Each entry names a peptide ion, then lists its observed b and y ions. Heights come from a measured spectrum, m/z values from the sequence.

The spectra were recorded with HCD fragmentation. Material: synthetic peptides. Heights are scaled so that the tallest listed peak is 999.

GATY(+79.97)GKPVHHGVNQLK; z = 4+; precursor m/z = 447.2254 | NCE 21
129.066 50 b2
376.881 30 y10+++
398.227 40 y7++
438.586 10 y12+++
519.596 70 y13+++
553.279 999 y14+++
564.817 70 y10++
576.958 20 y15+++
657.375 10 y12++
658.388 20 y6

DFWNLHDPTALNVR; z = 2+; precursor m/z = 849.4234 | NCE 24
175.119 90 y1
263.103 40 b2
274.187 20 y2
388.230 80 y3
449.182 120 b3
501.314 50 y4
511.773 130 y9++
563.225 230 b4
568.315 80 y10++
572.352 40 y5
625.336 220 y11++
673.399 10 y6
676.309 240 b5
718.376 300 y12++
770.452 999 y7
791.910 420 y13++
813.368 290 b6
885.479 549 y8
928.395 490 b7
1022.538 619 y9
1126.495 10 b9
1135.622 130 y10
1197.532 30 b10
1249.665 90 y11
1310.616 50 b11
1424.659 10 b12
1523.728 30 b13

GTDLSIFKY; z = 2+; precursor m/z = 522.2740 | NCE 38
159.076 330 b2
182.081 220 y1
274.103 460 b3
310.176 999 y2
387.187 40 b4
457.245 519 y3
474.219 60 b5
570.329 110 y4
657.361 360 y5
770.445 100 y6
885.472 140 y7

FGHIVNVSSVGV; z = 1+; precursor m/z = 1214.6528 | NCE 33
342.156 999 b3
455.240 470 b4
554.309 350 b5
668.352 310 b6
767.420 290 b7
854.452 50 b8
941.484 50 b9
1040.552 30 b10
1097.574 20 b11

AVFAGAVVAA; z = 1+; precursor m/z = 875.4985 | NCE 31
161.092 10 y2
171.113 60 b2
260.160 20 y3
318.181 170 b3
359.229 10 y4
389.218 110 b4
446.240 360 b5
517.277 999 b6
616.345 559 b7
715.414 80 b8
786.451 20 b9

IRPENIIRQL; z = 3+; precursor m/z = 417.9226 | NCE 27
132.102 60 y1
248.648 20 b4++
260.160 20 y2
265.176 20 y4++
270.192 140 b2
305.669 80 b5++
321.719 10 y5++
362.211 20 b6++
416.262 599 y3
491.788 20 y8++
496.288 220 b4
496.804 60 b8++
529.346 999 y4
560.833 70 b9++
569.838 70 y9++
610.331 899 b5
642.430 130 y5
723.415 150 b6
756.473 30 y6